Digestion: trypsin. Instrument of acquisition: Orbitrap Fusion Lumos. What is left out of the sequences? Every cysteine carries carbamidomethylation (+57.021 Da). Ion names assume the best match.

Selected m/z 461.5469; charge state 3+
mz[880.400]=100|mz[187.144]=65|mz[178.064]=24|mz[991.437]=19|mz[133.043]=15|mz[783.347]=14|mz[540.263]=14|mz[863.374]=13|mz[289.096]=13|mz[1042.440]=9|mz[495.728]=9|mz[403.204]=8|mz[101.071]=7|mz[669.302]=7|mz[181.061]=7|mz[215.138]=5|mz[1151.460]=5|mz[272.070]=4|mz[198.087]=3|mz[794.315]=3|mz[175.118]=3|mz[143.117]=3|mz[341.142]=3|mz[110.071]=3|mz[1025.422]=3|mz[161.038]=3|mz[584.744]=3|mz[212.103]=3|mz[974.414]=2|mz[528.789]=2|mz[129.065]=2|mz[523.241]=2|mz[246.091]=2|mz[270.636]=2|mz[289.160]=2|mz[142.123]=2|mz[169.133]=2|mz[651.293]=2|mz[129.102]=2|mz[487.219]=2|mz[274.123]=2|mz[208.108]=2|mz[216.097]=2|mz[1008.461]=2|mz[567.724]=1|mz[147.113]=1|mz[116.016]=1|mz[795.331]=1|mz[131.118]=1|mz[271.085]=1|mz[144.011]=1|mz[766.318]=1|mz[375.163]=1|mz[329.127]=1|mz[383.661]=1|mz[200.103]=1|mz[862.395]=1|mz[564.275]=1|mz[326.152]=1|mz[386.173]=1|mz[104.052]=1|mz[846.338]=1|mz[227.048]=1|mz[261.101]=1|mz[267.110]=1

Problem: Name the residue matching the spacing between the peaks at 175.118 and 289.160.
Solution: Here the gap is 114.042, a match for asparagine (N) with its residue mass of 114.043.

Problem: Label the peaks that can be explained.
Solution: y(7) (880.400); a(2) (187.144); y(8)-17 (991.437); C(cam) immonium (133.043); y(6) (783.347); y(4) (540.263); y(7)-17 (863.374); internal CQ (289.096); y(8)-18^2+ (495.728); y(3) (403.204); Q immonium (101.071); y(5) (669.302); b(2) (215.138); y(9)-17 (1151.460); y(1) (175.118); internal PNE (341.142); H immonium (110.071); y(9)^2+ (584.744); internal PN (212.103); y(4)-17 (523.241); y(4)^2+ (270.636); y(2) (289.160); y(5)-18 (651.293); internal LC (274.123); y(8) (1008.461); y(6)-17 (766.318); b(3) (375.163); y(6)-17^2+ (383.661); y(7)-18 (862.395); y(5)-18^2+ (326.152); y(3)-17 (386.173); internal CQ-28 (261.101); internal EH (267.110)

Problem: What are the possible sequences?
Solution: TLCQPNEHNNR
Estimated probability: 0.99
Other possibilities: none in contention